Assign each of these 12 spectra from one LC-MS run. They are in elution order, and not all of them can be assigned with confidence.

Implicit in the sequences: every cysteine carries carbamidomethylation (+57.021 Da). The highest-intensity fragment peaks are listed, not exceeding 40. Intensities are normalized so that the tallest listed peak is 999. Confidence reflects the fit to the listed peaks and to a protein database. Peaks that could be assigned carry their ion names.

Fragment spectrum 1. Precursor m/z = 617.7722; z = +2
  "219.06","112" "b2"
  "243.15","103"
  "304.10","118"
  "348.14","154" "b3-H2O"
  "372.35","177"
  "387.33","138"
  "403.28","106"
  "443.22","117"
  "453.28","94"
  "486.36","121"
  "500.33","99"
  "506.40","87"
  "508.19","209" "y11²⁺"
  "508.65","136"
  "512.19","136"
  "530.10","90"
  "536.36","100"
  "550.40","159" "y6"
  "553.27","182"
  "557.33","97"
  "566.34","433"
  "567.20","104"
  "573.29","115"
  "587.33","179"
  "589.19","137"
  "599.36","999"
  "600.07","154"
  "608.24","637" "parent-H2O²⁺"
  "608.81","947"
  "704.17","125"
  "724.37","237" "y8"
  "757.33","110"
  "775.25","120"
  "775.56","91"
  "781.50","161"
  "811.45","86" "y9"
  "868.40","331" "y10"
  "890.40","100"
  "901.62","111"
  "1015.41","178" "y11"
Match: MSFGSSSSGATSK with an M+1 precursor
Reliability: 90%
Mods: none; Bonds covered: 5 of 12

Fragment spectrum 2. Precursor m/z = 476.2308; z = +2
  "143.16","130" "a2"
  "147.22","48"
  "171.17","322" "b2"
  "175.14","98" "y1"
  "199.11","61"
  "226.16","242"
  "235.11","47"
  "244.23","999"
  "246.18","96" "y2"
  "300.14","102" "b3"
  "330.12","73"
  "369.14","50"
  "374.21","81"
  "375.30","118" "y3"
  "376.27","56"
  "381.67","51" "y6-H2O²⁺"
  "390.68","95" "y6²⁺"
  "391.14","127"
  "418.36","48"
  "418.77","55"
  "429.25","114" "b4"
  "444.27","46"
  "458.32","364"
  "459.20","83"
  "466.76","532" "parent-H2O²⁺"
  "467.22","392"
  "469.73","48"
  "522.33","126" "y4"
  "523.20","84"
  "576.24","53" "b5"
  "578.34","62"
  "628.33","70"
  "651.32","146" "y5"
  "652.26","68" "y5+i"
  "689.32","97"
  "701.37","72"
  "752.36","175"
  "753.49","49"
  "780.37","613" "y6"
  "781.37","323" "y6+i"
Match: AVEEFEAR with an M+1 precursor
Reliability: 99%
Mods: none; Bonds covered: 6 of 7

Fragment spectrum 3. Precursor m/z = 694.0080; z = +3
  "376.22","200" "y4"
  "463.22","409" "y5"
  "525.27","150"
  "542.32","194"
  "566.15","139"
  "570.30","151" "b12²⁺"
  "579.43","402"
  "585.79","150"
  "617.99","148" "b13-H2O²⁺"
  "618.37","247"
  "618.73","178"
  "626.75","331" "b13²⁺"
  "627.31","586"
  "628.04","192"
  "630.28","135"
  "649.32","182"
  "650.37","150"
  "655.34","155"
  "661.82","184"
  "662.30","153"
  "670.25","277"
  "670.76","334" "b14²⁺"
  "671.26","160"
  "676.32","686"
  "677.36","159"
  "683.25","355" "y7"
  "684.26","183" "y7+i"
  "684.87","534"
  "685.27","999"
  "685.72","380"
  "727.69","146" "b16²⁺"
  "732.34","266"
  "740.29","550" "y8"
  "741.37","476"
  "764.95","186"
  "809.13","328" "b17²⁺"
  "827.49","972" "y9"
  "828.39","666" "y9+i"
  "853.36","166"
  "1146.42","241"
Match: SIRPSPGVSGSNLSGGYSGSGR with an M+1 precursor
Reliability: 85%
Mods: none; Bonds covered: 7 of 21

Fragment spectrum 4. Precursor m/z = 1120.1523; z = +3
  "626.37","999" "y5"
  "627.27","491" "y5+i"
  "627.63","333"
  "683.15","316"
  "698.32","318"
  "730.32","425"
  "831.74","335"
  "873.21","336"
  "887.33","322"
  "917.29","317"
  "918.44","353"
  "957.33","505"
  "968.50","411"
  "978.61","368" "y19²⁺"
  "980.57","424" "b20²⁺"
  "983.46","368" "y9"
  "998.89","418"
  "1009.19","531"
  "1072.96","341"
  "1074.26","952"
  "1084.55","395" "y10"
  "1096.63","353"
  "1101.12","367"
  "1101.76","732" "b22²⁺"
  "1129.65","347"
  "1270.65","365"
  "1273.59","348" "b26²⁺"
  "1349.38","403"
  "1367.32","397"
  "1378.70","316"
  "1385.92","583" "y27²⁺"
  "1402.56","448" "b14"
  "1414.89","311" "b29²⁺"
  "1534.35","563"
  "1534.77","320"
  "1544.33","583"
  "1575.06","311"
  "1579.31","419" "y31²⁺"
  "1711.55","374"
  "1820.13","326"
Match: EADAEAEAEGKADDETAGQAENATGNGEPKEPR with an M+1 precursor
Reliability: 90%
Mods: none; Bonds covered: 10 of 32

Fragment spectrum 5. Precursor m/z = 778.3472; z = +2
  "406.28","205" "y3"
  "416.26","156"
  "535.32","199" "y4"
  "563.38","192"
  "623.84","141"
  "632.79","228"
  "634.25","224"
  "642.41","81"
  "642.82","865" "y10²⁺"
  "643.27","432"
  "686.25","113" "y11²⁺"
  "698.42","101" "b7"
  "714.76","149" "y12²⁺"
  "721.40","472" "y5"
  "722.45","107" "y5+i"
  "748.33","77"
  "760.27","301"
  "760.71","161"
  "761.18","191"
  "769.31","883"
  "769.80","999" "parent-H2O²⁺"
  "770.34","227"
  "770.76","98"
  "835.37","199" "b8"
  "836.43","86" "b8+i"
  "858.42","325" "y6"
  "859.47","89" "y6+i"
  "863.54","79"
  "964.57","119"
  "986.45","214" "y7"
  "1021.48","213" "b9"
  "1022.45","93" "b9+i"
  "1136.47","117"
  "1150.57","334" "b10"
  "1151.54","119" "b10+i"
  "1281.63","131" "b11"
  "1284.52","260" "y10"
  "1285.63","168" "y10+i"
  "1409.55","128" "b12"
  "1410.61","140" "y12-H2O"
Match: [+27.9949]-VGSPSNQHWEMQK
Reliability: 90%
Mods: formylation on the N-terminus; Precursor error: -5.6 ppm; Bonds covered: 10 of 12

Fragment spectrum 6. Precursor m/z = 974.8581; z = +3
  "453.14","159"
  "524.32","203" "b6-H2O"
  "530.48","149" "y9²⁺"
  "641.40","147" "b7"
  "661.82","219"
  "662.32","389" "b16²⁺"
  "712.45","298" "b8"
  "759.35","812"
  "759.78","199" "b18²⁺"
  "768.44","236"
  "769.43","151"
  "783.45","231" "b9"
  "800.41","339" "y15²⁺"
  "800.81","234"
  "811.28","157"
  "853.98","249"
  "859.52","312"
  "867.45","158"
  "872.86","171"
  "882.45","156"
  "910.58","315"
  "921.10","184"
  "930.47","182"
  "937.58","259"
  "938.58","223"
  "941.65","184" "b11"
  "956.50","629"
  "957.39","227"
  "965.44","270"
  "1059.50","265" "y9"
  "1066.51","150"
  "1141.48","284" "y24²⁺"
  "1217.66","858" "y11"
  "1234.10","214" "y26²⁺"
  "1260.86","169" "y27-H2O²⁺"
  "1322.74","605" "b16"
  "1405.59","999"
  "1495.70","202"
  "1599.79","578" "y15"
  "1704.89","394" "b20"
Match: KGVVASVAASAPAAAAPVSVGTPTTEEQAKR with an M+1 precursor
Reliability: 90%
Mods: none; Bonds covered: 9 of 30

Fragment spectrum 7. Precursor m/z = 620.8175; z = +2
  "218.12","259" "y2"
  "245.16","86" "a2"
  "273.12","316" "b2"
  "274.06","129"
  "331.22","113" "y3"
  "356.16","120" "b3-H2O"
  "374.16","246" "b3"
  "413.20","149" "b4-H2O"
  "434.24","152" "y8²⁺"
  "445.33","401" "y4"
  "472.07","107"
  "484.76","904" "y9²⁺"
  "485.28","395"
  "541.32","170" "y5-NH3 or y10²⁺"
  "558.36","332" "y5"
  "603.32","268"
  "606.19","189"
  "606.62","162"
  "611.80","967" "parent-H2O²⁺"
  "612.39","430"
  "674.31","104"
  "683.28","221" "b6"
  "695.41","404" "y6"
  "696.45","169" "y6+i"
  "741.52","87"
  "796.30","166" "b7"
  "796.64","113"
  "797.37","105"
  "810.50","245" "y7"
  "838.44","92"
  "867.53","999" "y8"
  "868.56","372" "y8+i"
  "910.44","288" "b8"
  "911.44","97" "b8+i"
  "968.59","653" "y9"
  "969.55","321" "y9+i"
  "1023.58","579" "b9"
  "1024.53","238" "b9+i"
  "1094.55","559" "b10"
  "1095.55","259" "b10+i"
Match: [+27.9949]-MITGDHLNIAK
Reliability: 90%
Mods: formylation on the N-terminus; Precursor error: -6.2 ppm; Bonds covered: 9 of 10

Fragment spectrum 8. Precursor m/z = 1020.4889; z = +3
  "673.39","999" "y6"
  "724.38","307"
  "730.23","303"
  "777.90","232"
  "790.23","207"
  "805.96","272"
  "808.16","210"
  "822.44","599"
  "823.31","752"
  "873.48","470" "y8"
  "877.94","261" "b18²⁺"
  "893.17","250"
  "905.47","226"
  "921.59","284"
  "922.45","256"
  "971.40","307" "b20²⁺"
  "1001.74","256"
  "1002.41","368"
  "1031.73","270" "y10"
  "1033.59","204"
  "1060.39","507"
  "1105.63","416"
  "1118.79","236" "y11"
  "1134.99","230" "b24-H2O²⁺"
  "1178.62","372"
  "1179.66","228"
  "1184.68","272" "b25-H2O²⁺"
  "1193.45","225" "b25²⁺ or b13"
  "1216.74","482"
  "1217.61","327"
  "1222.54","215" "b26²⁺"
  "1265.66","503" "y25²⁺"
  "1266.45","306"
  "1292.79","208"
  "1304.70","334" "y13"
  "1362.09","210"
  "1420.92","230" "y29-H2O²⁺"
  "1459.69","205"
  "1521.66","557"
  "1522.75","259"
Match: AEISGAPAPVGKDEGM[+15.9949]EVDASSATVGQLAER with an M+1 precursor
Reliability: 85%
Mods: oxidation on M16; Bonds covered: 7 of 30

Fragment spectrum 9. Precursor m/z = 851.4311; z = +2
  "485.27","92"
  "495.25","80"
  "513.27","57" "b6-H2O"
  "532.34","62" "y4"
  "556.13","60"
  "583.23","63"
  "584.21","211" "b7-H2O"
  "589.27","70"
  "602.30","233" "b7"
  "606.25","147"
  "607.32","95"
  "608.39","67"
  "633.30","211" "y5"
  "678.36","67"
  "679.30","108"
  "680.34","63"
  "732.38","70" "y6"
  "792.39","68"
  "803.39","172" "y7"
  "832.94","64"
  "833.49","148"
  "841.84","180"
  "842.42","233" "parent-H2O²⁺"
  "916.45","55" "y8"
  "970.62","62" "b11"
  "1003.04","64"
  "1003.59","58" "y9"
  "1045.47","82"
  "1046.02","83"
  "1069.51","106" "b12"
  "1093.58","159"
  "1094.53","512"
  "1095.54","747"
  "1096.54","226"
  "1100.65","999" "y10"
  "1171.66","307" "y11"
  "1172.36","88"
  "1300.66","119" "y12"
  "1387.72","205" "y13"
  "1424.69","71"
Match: SGAVSEAPSLAVTLDER
Reliability: 99%
Mods: none; Precursor error: -6.1 ppm; Bonds covered: 10 of 16

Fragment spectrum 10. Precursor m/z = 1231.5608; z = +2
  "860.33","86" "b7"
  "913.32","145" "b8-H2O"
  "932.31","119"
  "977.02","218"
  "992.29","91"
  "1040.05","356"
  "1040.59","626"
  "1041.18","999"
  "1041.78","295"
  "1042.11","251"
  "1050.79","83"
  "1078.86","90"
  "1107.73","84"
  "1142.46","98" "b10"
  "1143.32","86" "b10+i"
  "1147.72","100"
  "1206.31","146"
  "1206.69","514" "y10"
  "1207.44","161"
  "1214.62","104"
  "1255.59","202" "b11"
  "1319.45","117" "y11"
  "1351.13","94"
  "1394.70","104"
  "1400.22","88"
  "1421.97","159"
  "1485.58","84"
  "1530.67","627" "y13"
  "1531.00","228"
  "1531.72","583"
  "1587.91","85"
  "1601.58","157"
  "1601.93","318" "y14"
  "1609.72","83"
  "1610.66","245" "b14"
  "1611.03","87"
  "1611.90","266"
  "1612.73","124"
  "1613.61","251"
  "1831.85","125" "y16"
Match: GYVYFTEAPNLPEEDM[+15.9949]ATIER with an M+1 precursor
Reliability: 90%
Mods: oxidation on M16; Bonds covered: 6 of 20

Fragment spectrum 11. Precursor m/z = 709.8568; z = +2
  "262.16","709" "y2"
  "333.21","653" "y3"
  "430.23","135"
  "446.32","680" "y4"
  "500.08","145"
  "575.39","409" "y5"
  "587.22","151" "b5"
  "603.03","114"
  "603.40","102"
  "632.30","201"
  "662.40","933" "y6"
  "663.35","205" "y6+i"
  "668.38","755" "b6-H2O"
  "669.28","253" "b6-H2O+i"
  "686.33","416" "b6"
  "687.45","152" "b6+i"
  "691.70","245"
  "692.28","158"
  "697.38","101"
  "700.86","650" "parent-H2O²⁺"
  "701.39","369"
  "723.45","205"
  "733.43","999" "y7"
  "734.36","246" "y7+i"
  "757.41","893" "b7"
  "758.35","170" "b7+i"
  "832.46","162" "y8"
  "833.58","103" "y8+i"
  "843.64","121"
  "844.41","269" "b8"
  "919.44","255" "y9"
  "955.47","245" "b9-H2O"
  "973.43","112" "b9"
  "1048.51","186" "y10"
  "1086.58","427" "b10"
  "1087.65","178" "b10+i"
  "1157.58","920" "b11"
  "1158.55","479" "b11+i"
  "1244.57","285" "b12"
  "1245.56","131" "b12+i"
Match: [+27.9949]-TLQESVASELASR
Reliability: 90%
Mods: formylation on the N-terminus; Precursor error: -4.1 ppm; Bonds covered: 10 of 12

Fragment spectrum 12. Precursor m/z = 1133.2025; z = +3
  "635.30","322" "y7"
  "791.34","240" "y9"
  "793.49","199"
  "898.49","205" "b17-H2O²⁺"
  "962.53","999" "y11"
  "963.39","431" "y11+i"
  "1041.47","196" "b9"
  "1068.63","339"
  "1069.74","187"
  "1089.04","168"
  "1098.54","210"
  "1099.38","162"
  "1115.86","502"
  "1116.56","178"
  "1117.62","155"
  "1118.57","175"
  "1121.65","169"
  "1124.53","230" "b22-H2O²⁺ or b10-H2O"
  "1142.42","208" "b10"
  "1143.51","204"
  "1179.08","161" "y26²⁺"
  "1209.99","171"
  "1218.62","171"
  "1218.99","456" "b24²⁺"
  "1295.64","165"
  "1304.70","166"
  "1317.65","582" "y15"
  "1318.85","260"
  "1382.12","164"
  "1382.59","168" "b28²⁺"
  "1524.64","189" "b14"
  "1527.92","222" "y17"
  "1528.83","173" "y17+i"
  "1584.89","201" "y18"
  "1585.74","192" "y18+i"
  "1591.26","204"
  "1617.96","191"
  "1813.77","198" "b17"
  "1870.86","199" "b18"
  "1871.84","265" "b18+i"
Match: TPGHPEFGW[+31.9898]TPGVESTTGPLGQGIGNGVGM[+15.9949]AAAAK
Reliability: 35%

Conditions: This one is from Prymnesium parvum. Bottom-up label-free proteomics of the haptophyte alga Prymnesium parvum strain 12B1, aimed at finding tryptic peptides that confirm expression of the putative giant PKZILLA polyketide synthase proteins. One cell pellet was digested and injected three times as technical replicates. Sample details: strain: 12B1; material: lyophilized cell pellet; extract: tryptic peptides (urea/SDS lysate). Digestion enzyme: trypsin. The spectra come from Orbitrap Fusion, and fragmentation was by CID. Low-resolution MS/MS; allow 0.5 m/z on fragment masses.